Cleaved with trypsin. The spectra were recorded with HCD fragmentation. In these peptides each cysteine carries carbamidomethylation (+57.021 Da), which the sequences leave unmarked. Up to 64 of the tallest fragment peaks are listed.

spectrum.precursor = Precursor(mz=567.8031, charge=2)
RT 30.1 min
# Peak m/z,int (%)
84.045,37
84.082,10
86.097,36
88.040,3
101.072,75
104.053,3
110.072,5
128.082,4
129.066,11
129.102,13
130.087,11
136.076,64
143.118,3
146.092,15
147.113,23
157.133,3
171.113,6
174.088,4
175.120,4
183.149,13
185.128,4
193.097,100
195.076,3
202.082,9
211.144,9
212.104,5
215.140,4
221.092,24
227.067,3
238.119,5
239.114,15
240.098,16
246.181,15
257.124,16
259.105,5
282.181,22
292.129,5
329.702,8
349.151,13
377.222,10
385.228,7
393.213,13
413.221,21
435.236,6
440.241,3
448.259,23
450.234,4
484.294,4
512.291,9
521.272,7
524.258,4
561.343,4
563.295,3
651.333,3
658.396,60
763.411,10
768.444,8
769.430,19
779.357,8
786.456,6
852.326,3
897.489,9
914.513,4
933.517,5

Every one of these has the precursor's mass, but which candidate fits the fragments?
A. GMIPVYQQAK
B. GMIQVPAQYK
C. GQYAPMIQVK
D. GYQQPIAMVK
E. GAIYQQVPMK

Option D. Matches (b and y ions) = 1 for A, 1 for B, 4 for C, 11 for D and 2 for E.

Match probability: 99%
Ion assignments: y1 at 147.113; y2 at 246.181; y3 at 377.222; y4 at 448.259; y5 at 561.343; y6 at 658.396; y6²⁺ at 329.702; y7 at 786.456; y8 at 914.513; b2 at 221.092; b3 at 349.151; y1-H2O at 129.102; y1-NH3 at 130.087; y7-NH3 at 769.430; y8-NH3 at 897.489; a2 at 193.097; int(IA-CO) at 157.133; int(PI-CO) at 183.149; int(IA) at 185.128; int(PI) at 211.144; int(QQ) at 257.124; int(PIA) at 282.181; int(YQ) at 292.129; int(PIAM) at 413.221; int(PIAMV) at 512.291; Imm-Q-NH3 at 84.045; Imm-K-NH3 at 84.082; Imm-L/I at 86.097; Imm-Q at 101.072; Imm-M at 104.053; Imm-Y at 136.076